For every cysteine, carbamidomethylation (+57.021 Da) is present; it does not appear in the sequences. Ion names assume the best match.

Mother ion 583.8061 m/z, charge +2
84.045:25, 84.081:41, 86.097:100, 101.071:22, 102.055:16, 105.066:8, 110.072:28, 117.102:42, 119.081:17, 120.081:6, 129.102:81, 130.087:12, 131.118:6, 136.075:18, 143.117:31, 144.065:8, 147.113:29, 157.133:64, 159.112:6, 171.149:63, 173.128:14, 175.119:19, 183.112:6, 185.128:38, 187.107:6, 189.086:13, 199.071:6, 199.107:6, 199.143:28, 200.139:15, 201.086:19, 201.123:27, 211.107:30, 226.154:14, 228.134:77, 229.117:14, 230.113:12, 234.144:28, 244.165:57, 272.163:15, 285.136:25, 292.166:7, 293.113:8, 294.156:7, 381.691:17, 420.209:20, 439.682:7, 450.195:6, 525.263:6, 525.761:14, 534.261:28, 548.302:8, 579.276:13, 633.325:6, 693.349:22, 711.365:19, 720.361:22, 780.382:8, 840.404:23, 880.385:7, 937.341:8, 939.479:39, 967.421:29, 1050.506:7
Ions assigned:
| m/z | ion |
|---|---|
| 147.113 | y1 +K |
| 234.144 | y2 +S |
| 420.209 | y4 +GE |
| 548.302 | y5 +K |
| 711.365 | y6 +Y |
| 840.404 | y7 +E |
| 939.479 | y8 +V |
| 228.134 | b2 +VQ |
| 129.102 | y1-H2O |
| 130.087 | y1-NH3 |
| 693.349 | y6-H2O |
| 1050.506 | y9-NH3 |
| 525.263 | y9-H2O^2 |
| 525.761 | y9-NH3^2 |
| 211.107 | b2-NH3 |
| 200.139 | a2 |
| 84.045 | immonium E-H2O |
| 84.081 | immonium K-NH3 |
| 101.071 | immonium Q |
| 102.055 | immonium E |
| 136.075 | immonium Y |
Assignment: VQVEYKGESK (0.99)
Modifications: none; Monoisotopic mass: 1165.5979 Da; Matched intensity: 39%; Backbone bonds with an ion: 7 of 9; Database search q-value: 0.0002; Taxon: Danio rerio; Order taken from the database: V1-Q2, G7-E8

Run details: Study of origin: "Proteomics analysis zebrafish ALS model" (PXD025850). The sample was prepared from Danio rerio. Recorded for this sample: material: whole larvae; time: 6 days post fertilization. Enzyme: trypsin. The instrument used was Q Exactive.